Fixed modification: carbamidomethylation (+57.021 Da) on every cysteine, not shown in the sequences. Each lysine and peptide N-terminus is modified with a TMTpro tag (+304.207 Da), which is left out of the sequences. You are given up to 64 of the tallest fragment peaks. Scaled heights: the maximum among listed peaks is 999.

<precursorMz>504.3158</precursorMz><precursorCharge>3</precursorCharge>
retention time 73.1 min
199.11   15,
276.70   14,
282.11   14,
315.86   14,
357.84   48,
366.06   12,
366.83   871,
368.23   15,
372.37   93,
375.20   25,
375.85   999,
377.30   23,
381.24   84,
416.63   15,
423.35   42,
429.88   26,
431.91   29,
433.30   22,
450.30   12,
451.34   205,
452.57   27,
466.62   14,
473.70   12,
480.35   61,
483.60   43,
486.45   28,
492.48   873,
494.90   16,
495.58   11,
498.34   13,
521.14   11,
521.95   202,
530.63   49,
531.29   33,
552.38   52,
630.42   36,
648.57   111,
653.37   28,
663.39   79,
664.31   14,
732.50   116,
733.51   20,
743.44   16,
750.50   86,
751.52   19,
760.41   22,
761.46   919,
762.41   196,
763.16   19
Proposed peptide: LETLPTTK, 99%
Chemical formula: C56[13C]14H121N11[15N]4O20 | Precursor mass error: -0.5 ppm | Matched intensity: 73% | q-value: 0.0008 | Termini: one end was not made by the enzyme
Annotated peaks: y1 at 451.34, y2 at 552.38, y3 at 653.37, y4 at 750.50, y4^2+ at 375.85, b3 at 648.57, b4 at 761.46, b4^2+ at 381.24, b5^2+ at 429.88, b6^2+ at 480.35, y1-H2O at 433.30, y4-H2O at 732.50, y4-H2O^2+ at 366.83, y5-H2O^2+ at 423.35, b3-H2O at 630.42, b4-H2O^2+ at 372.37, b7-H2O^2+ at 521.95, y4-H2O 13C at 733.51, y4 13C at 751.52, b4 13C at 762.41

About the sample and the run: The sample was taken from Mus musculus. The proteins had been digested by trypsin. Note that the data were acquired on Orbitrap Eclipse with CID fragmentation. MS2 resolution: low (0.5 m/z tolerance).